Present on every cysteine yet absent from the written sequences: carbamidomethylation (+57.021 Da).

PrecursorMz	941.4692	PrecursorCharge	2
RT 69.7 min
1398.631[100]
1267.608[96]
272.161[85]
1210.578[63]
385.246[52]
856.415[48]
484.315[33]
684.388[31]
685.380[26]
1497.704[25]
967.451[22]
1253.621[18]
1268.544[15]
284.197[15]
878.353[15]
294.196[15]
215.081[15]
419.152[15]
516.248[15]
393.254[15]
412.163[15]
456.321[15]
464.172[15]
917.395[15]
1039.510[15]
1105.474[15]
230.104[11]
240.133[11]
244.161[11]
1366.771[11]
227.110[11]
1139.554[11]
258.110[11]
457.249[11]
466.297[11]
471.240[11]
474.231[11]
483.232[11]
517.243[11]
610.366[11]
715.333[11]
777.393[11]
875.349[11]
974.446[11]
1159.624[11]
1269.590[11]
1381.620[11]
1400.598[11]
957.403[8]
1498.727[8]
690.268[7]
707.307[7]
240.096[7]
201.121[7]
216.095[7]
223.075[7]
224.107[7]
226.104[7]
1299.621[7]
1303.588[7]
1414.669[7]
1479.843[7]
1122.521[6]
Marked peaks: y3 +VFK 393.254; y7 856.415; y10 +PEQ 1210.578; y11 +G 1267.608; y12 +M 1398.631; y13 +V 1497.704; b3 +TGL 272.161; b4 +L 385.246; b5 +V 484.315; y8-NH3 967.451; y12-NH3 1381.620; b5-H2O 466.297; a3 244.161; a5 456.321; int. EQ 258.110; int. GLL 284.197
Call: TGLLVMGPEQGDYQVFK (confidence 90%)
Theoretical neutral mass: 1880.9342 Da; Precursor error: -5.5 ppm; Explained intensity: 53%; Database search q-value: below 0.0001; Species: Oncorhynchus mykiss; Measured neutral mass: 1880.924 Da; Order not fixed by the main ion series: T1-L3, P8-Q10, G11-Q14, V15-K17

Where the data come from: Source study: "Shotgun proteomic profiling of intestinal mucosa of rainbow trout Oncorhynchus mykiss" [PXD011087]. Sample organism: Oncorhynchus mykiss. Sample details: material: posterior intestinal mucosa; treatment: Yersinia ruckeri biotype 2 (A7959-11) bath exposure; time: 3 days post exposure; extract: FASP tryptic digest. The protease used was trypsin. The mass spectrometer was TripleTOF 5600.